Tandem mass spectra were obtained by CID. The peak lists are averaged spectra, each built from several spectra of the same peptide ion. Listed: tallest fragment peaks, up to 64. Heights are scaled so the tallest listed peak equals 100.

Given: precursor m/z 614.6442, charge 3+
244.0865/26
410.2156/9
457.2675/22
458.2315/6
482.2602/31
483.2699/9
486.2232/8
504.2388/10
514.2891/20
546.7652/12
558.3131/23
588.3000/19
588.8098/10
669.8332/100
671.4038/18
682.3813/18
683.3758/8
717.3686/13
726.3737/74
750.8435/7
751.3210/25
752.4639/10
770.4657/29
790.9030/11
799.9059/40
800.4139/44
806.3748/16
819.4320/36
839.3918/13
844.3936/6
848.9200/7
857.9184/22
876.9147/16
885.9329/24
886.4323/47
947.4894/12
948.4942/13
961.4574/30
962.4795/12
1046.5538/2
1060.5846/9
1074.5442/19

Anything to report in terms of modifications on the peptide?
No, none to report.

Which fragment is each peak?
482.2602: y4; 682.3813: y6; 819.4320: y7; 410.2156: y7++; 947.4894: y8; 1060.5846: y9; 588.3000: y10++; 669.8332: y11++; 726.3737: y12++; 799.9059: y13++; 885.9329: y15++; 244.0865: b3; 504.2388: b5; 717.3686: y12-H2O++; 790.9030: y13-H2O++; 848.9200: y14-NH3++; 876.9147: y15-H2O++; 486.2232: b5-H2O; 839.3918: b15-H2O++; 483.2699: y4 M+1; 588.8098: y10++ M+1; 683.3758: y6 M+1; 800.4139: y13++ M+1; 886.4323: y15++ M+1; 948.4942: y8 M+1

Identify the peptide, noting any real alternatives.
AGDFLYDLQHSLPHTK
P(correct): 99%
Lower-ranked matches: none found